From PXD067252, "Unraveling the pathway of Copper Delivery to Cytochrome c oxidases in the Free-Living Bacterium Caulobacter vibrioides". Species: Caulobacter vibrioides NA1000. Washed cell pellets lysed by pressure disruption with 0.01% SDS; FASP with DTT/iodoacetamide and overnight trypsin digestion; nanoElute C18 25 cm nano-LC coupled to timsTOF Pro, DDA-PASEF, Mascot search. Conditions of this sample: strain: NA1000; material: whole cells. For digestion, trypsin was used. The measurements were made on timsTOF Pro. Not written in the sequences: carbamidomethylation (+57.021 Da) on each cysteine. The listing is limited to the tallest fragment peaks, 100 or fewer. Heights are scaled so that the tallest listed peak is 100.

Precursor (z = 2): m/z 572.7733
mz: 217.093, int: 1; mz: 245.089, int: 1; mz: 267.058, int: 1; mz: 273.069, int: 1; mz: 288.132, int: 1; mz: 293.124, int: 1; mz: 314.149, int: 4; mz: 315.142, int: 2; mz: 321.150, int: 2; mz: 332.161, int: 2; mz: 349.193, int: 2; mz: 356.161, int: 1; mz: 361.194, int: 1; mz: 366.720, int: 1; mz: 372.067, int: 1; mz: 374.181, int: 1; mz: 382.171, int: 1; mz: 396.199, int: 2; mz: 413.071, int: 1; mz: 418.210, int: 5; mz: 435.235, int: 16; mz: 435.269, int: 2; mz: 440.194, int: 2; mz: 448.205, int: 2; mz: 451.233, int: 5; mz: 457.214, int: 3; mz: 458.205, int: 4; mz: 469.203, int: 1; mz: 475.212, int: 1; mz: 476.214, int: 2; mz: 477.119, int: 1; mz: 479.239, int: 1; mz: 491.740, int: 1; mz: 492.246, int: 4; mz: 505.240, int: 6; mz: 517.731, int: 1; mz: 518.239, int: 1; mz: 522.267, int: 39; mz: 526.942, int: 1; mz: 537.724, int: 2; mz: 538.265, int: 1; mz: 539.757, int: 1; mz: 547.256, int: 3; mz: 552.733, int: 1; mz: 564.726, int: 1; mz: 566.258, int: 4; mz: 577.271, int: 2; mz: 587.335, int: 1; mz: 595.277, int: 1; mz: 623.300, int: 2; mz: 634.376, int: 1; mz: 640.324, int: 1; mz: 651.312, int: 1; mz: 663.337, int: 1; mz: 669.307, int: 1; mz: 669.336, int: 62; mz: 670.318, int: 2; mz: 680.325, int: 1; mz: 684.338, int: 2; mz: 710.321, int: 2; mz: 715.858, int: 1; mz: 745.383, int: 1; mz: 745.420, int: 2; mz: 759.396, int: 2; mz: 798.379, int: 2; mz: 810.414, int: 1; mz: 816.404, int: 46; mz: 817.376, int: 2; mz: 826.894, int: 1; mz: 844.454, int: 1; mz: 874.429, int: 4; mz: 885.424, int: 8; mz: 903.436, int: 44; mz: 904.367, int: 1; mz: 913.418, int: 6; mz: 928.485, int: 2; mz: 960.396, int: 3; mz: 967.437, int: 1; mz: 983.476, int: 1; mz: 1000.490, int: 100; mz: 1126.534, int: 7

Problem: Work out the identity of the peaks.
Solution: y8 at 1000.490, y5 at 669.336, y6 at 816.404, y7 at 903.436, y4 at 522.267, y3 at 435.235, y7-H2O at 885.424, y4-NH3 at 505.240, y3-NH3 at 418.210, int PSF-H2O at 314.149, int PSFFS at 566.258, b5-H2O at 458.205, b7 at 710.321, int PSF at 332.161, b5 at 476.214, y8-H2O^2 at 491.740

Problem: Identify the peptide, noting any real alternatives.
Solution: {"GSPSFFSPYR": "99%"}